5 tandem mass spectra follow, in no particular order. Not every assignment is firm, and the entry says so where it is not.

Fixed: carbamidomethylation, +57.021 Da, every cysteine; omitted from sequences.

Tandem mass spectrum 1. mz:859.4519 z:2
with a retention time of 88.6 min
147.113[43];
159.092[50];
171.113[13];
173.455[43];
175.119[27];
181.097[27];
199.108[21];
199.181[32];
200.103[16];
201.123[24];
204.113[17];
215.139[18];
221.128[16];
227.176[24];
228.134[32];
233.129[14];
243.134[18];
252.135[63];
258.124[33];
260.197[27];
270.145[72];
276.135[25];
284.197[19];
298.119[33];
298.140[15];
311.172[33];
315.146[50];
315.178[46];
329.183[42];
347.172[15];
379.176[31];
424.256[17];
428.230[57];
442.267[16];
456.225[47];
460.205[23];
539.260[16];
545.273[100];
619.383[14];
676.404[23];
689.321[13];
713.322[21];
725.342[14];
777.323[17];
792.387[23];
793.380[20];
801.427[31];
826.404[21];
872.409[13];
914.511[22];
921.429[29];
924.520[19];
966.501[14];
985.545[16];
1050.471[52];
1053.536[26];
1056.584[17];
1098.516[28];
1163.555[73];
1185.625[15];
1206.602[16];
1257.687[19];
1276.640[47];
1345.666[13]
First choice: LNTLILEESNSLSER [low]; alternatively LNTLIIEESNSLSER [low]
Ions assigned (top candidate): y1 at 175.119; y7 at 792.387; y8 at 921.429; y9 at 1050.471; y10 at 1163.555; y11 at 1276.640; b2 at 228.134; b3 at 329.183; b4 at 442.267; b3-H2O at 311.172; b4-H2O at 424.256

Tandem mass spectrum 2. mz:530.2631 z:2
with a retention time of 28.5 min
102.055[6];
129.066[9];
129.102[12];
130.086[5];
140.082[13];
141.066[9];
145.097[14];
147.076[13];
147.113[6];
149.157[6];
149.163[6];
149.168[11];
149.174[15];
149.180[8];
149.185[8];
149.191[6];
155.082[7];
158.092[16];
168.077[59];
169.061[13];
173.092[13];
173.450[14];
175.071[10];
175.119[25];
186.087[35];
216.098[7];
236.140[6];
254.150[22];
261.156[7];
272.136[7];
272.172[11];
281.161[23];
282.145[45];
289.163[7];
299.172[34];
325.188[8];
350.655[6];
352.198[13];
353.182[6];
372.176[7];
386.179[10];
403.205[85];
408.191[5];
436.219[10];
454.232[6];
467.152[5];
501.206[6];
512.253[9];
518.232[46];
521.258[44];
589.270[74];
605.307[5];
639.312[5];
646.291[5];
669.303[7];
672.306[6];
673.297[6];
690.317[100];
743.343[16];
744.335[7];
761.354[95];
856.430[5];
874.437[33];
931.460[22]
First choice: QGLATADNNR [high]
Protein's organism: Fusobacterium nucleatum
Ions assigned: y1 at 175.119; y2 at 289.163; y3 at 403.205; y4 at 518.232; y5 at 589.270; y6 at 690.317; y7 at 761.354; y8 at 874.437; y9 at 931.460; b2 at 186.087; b3 at 299.172; y2-NH3 at 272.136; y3-NH3 at 386.179; y4-NH3 at 501.206; y6-H2O at 672.306; y6-NH3 at 673.297; y7-H2O at 743.343; y7-NH3 at 744.335; y7-H2O 2+ at 372.176; y8-H2O at 856.430; b2-H2O at 168.077; b2-NH3 at 169.061; b3-H2O at 281.161; b3-NH3 at 282.145; b4-H2O at 352.198; b4-NH3 at 353.182; b5-NH3 at 454.232; b7-H2O at 639.312; a2 at 158.092; precursor-H2O 2+ at 521.258; internal-AT-CO at 145.097; internal-AT-H2O at 155.082; internal-AT at 173.092

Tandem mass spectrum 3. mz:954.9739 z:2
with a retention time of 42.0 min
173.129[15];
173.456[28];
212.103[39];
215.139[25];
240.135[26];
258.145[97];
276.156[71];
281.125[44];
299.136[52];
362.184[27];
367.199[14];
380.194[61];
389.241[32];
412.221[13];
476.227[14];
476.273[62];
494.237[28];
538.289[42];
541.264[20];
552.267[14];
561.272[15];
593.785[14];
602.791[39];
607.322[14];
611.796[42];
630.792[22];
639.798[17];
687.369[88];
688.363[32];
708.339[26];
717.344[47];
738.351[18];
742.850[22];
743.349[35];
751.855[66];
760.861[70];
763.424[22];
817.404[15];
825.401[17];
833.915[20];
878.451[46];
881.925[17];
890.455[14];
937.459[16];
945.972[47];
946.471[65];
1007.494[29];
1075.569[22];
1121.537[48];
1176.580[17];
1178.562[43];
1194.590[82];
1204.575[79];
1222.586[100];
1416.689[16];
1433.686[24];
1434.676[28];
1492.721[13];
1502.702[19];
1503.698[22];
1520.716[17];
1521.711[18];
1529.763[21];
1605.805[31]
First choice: ELHNLRDENTPNSIEK [high]
Protein's organism: Fusobacterium nucleatum
Ions assigned: y2 at 276.156; y3 at 389.241; y4 at 476.273; y6 at 687.369; y13 at 1529.763; y14 2+ at 833.915; y15 2+ at 890.455; b3 at 380.194; b4 at 494.237; b5 at 607.322; b6 at 763.424; b7 at 878.451; b8 at 1007.494; b9 at 1121.537; b9 2+ at 561.272; b10 at 1222.586; b10 2+ at 611.796; b12 at 1433.686; b12 2+ at 717.344; b13 at 1520.716; b13 2+ at 760.861; b14 2+ at 817.404; b15 2+ at 881.925; y2-H2O at 258.145; y14-NH3 2+ at 825.401; b3-H2O at 362.184; b4-H2O at 476.227; b9-H2O 2+ at 552.267; b10-H2O at 1204.575; b10-H2O 2+ at 602.791; b12-H2O 2+ at 708.339; b13-H2O at 1502.702; b13-NH3 at 1503.698; b13-H2O 2+ at 751.855; a2 at 215.139; a10 at 1194.590; a13 at 1492.721; precursor-H2O 2+ at 945.972; precursor-NH3 2+ at 946.471; internal-PN at 212.103; internal-PNS-H2O at 281.125; internal-PNS at 299.136; internal-PNSI at 412.221; internal-PNSIE at 541.264; b13 isotope at 1521.711

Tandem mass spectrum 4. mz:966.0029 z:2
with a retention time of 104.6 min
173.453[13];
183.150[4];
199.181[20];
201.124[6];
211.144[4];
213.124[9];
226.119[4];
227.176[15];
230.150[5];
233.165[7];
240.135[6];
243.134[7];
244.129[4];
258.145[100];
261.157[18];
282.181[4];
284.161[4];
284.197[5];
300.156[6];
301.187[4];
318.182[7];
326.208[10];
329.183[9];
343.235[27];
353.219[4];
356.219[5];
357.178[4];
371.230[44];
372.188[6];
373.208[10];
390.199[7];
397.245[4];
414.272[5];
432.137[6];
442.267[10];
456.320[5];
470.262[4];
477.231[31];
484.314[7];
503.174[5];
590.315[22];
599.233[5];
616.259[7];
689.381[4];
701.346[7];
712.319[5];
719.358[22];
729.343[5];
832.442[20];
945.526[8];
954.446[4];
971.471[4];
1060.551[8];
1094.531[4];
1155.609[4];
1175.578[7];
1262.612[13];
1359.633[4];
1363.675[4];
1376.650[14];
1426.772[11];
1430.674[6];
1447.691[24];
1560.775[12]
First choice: SGLIIANSDDILELSENK [high]
Protein's organism: Fusobacterium nucleatum
Ions assigned: y2 at 261.157; y3 at 390.199; y4 at 477.231; y5 at 590.315; y6 at 719.358; y7 at 832.442; y8 at 945.526; y9 at 1060.551; y10 at 1175.578; y11 at 1262.612; y12 at 1376.650; y13 at 1447.691; y14 at 1560.775; b3 at 258.145; b4 at 371.230; b5 at 484.314; y2-NH3 at 244.129; y3-H2O at 372.188; y6-H2O at 701.346; y12-NH3 at 1359.633; y13-NH3 at 1430.674; b3-H2O at 240.135; b4-H2O at 353.219; a3 at 230.150; a4 at 343.235; a5 at 456.320; internal-LI-CO at 199.181; internal-LS at 201.124; internal-LI at 227.176; internal-LE at 243.134; internal-GLI at 284.197; internal-ILE at 356.219; internal-NSDD at 432.137

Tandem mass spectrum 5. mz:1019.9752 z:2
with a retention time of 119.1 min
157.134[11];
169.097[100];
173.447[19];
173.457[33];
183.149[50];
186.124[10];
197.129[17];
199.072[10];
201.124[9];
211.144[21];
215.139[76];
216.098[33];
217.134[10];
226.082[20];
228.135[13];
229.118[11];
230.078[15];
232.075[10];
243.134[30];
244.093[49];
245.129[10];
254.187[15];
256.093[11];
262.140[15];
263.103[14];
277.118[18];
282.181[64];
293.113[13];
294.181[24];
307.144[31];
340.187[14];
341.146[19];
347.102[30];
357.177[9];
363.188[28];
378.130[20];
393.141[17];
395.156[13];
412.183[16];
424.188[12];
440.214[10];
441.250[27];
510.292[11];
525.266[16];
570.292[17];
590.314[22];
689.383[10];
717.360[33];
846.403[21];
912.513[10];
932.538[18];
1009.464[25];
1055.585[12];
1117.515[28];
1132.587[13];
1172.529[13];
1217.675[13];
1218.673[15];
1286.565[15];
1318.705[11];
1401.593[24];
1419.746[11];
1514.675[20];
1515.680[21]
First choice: NEPAIIDNYYEFEFFK [high]
Protein's organism: Fusobacterium nucleatum
Ions assigned: y2 at 294.181; y3 at 441.250; y4 at 570.292; y5 at 717.360; y6 at 846.403; y7 at 1009.464; y8 at 1172.529; y9 at 1286.565; y10 at 1401.593; y11 at 1514.675; b2 at 244.093; b3 at 341.146; b4 at 412.183; b5 at 525.266; b2-H2O at 226.082; b4-NH3 at 395.156; a2 at 216.098; internal-PAI at 282.181; internal-DNY at 393.141; internal-FEF at 424.188; internal-PAIID at 510.292; y11 isotope at 1515.680

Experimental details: The sample analysed here came from Fusobacterium nucleatum subsp. nucleatum ATCC 23726. Enzyme used for proteolysis: trypsin. Spectra from Orbitrap Fusion, fragmentation method HCD.